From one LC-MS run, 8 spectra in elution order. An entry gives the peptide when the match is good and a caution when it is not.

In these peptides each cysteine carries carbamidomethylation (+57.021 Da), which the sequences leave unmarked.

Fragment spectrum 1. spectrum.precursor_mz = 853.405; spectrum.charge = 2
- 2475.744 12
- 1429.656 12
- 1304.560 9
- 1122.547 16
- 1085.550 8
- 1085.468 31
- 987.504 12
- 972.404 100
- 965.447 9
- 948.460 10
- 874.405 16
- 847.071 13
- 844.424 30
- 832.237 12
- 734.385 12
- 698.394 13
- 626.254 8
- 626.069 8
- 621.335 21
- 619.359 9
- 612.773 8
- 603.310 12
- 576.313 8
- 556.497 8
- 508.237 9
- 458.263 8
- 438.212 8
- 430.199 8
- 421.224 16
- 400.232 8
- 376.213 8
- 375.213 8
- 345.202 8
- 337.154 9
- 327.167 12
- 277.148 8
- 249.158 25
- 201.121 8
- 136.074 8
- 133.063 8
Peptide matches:
1. YLSGSIIPESTFS[+79.9663]PK | 65%
2. YLSGSIIPES[+79.9663]TFSPK | 15%
3. YLSGSIIPEST[+79.9663]FSPK | 10%
Matched peaks for the leading candidate: y8 at 972.404; y13 at 1429.656; b5 at 508.237; b6 at 621.335; y9-H3PO4 at 987.504; b6-H2O at 603.310; a2 at 249.158; imm Y at 136.074

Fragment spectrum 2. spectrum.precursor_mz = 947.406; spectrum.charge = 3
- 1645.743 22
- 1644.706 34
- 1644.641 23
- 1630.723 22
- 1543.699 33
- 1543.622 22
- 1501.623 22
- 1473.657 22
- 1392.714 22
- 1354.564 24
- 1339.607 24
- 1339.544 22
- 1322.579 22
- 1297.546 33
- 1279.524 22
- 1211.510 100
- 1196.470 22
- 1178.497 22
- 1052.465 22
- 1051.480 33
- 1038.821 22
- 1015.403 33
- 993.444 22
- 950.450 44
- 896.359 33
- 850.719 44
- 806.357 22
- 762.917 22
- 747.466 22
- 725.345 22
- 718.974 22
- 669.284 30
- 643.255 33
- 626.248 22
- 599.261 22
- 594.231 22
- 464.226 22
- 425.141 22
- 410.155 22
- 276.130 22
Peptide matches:
1. NM[+15.9949]YAFSTTTYTGFQCTIDEETSEK | 90%
Order taken from the database: N1-Y3, A4-F5, S6-Y10, T16-K24
Matched peaks: y9 at 1051.480; y10 at 1211.510; y14 at 1644.706; b3 at 425.141; b5 at 643.255; b11 at 1297.546; b12 at 1354.564; b13 at 1501.623; b10-H2O at 1178.497; b11-H2O at 1279.524

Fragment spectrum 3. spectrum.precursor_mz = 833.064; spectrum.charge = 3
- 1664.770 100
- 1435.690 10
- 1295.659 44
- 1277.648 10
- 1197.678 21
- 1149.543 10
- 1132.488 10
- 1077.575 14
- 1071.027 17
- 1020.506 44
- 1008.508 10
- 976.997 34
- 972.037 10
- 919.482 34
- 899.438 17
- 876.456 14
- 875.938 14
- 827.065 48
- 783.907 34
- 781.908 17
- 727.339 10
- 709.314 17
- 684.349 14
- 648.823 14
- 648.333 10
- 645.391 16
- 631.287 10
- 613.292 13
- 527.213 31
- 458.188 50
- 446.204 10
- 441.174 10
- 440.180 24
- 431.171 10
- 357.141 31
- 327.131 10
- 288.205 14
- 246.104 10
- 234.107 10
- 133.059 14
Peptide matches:
1. [+42.0106]-ADQTSDSTSPVAPLSVSS[+79.9663]PTATKK | 70%
2. [+42.0106]-ADQTSDSTSPVAPLSVS[+79.9663]SPTATKK | 20%
Matched peaks for the leading candidate: y6 at 645.391; y8 at 899.438; y12 at 1295.659; y12(2+) at 648.333; y15(2+) at 781.908; y17(2+) at 875.938; y18(2+) at 919.482; y19(2+) at 976.997; y20(2+) at 1020.506; y21(2+) at 1071.027; b3 at 357.141; b4 at 458.188; y12-H3PO4 at 1197.678; y12-H2O at 1277.648; b4-H2O at 440.180; b5-H2O at 527.213; p-H2O(3+) at 827.065

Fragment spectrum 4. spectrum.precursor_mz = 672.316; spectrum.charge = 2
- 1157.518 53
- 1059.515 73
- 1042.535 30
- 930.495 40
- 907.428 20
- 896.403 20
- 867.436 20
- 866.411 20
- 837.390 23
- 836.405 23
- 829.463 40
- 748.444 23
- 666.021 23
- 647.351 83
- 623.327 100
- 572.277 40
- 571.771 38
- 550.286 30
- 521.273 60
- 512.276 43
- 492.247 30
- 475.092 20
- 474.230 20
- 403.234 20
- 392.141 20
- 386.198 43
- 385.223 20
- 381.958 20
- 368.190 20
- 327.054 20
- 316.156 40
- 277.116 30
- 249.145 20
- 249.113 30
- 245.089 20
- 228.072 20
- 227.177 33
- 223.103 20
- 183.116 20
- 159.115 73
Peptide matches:
1. SVETLS[+79.9663]PFQQK | 90%
Order taken from the database: S1-V2, T4-S6, P7-F8, Q9-K11
Matched peaks: y3 at 403.234; y5 at 647.351; y9 at 1157.518; b3 at 316.156; y3-NH3 at 386.198; y7-H3PO4 at 829.463; y8-H3PO4 at 930.495; b5-H2O at 512.276; a2 at 159.115; p-H3PO4(2+) at 623.327

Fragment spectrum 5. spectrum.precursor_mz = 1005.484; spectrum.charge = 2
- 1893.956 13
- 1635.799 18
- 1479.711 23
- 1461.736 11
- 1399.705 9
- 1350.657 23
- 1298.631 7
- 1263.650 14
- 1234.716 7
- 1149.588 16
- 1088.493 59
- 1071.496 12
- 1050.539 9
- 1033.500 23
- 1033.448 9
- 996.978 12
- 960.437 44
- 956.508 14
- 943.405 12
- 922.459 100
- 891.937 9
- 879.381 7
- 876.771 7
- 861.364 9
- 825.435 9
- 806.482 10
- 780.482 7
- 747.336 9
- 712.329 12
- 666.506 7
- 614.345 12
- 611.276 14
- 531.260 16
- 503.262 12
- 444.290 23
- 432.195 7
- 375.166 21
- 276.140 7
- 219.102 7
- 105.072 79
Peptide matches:
1. NIM[+15.9949]GVESNVQPLTS[+79.9663]PLSK | 90%
2. NIM[+15.9949]GVESNVQPLTSPLS[+79.9663]K | 10%
Order taken from the database: N1-I2, P11-L12, P15-K18
Matched peaks for the leading candidate: y4 at 444.290; y5 at 611.276; y6 at 712.329; y8 at 922.459; y9 at 1050.539; y10 at 1149.588; y11 at 1263.650; y12 at 1350.657; y13 at 1479.711; y15 at 1635.799; y16(2+) at 891.937; b3 at 375.166; b4 at 432.195; b5 at 531.260; b7 at 747.336; b8 at 861.364; b9 at 960.437; b10 at 1088.493; b12 at 1298.631; b13 at 1399.705; y6-H3PO4 at 614.345; y9-NH3 at 1033.500; b9-NH3 at 943.405; b10-NH3 at 1071.496; a5 at 503.262; p-H3PO4(2+) at 956.508; p-NH3(2+) at 996.978

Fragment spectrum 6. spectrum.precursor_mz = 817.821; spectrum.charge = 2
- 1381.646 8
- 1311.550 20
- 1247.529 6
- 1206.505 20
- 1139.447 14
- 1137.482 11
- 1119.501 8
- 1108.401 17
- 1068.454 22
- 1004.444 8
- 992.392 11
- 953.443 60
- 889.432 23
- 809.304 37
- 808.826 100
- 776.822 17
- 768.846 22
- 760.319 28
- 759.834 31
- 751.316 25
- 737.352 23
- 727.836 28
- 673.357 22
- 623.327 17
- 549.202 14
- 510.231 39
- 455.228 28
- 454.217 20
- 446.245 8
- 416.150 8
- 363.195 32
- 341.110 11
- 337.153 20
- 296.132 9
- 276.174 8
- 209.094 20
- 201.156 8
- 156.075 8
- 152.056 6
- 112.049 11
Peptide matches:
1. QPSSS[+79.9663]DSENIM[+15.9949]STR | 70%
2. QPS[+79.9663]SSDSENIM[+15.9949]STR | 15%
3. QPSS[+79.9663]SDSENIM[+15.9949]STR | 10%
Matched peaks for the leading candidate: y3 at 363.195; y4 at 510.231; y6 at 737.352; y8 at 953.443; y9 at 1068.454; y6-CH4SO at 673.357; y8-CH4SO at 889.432; y10-H3PO4 at 1137.482; y12-H3PO4 at 1311.550; b2-NH3 at 209.094; p-H2O(2+) at 808.826; p-NH3(2+) at 809.304

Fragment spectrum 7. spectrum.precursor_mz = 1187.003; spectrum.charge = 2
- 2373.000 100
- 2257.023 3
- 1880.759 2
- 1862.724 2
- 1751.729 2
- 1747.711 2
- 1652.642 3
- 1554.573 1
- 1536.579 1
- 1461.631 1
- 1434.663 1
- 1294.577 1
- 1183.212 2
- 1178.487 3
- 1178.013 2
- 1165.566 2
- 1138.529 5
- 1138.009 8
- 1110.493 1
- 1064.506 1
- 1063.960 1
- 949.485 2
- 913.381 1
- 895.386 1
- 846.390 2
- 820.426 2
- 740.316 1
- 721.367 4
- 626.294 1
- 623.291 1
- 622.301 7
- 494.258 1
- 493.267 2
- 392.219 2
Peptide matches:
1. VFTYDNTAS[+79.9663]ETDEVVETSTGK | 80%
2. VFTYDNT[+79.9663]ASETDEVVETSTGK | 10%
3. VFTYDNTASET[+79.9663]DEVVETSTGK | 5%
From protein: Zinc finger CCCH domain-containing protein 33 (ZFN1, Q8GXX7) | Location: 349-369 | Taxon: Arabidopsis thaliana
Matched peaks for the leading candidate: y4 at 392.219; y5 at 493.267; y6 at 622.301; y7 at 721.367; y8 at 820.426; y9 at 949.485; y10 at 1064.506; y11 at 1165.566; y12 at 1294.577; y16 at 1747.711; y17 at 1862.724; b5 at 626.294; b6 at 740.316; b14 at 1652.642; b15 at 1751.729; b16 at 1880.759; y14-H3PO4 at 1434.663; b8-NH3 at 895.386; b10-H3PO4 at 1110.493; p-H3PO4(2+) at 1138.009; p-H2O(2+) at 1178.013; p-NH3(2+) at 1178.487; p at 2373.000

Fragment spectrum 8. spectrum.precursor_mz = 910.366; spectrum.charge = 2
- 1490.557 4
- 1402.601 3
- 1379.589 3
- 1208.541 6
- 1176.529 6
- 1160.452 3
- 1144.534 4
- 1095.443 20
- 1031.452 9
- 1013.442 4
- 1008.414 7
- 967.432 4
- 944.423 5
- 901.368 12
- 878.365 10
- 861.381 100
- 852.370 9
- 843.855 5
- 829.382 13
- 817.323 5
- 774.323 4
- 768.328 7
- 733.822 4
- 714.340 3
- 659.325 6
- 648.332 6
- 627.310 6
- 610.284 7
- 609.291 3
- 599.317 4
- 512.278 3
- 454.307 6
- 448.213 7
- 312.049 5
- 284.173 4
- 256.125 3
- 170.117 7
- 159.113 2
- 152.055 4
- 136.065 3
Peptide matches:
1. SVS[+79.9663]SGNLSSM[+15.9949]DM[+15.9949]VEHK | 90%
2. SVSS[+79.9663]GNLSSM[+15.9949]DM[+15.9949]VEHK | 5%
Order taken from the database: S1-V2, G5-N6, S9-D11, V13-E14, H15-K16
Matched peaks for the leading candidate: y2 at 284.173; y4 at 512.278; y5 at 659.325; y8 at 1008.414; y9 at 1095.443; y10 at 1208.541; y12 at 1379.589; y13(2+) at 733.822; y14(2+) at 817.323; y8-CH4SO at 944.423; y9-CH4SO at 1031.452; y10-CH4SO at 1144.534; y14-H3PO4(2+) at 768.328; b3-H3PO4 at 256.125; b7-H3PO4 at 627.310; b8-H3PO4 at 714.340; a2 at 159.113; p-H3PO4(2+) at 861.381; p-CH4SO(2+) at 878.365; p-H2O(2+) at 901.368

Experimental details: Material from Arabidopsis thaliana was analysed. The digest was prepared with trypsin. Instrument used: TripleTOF 5600.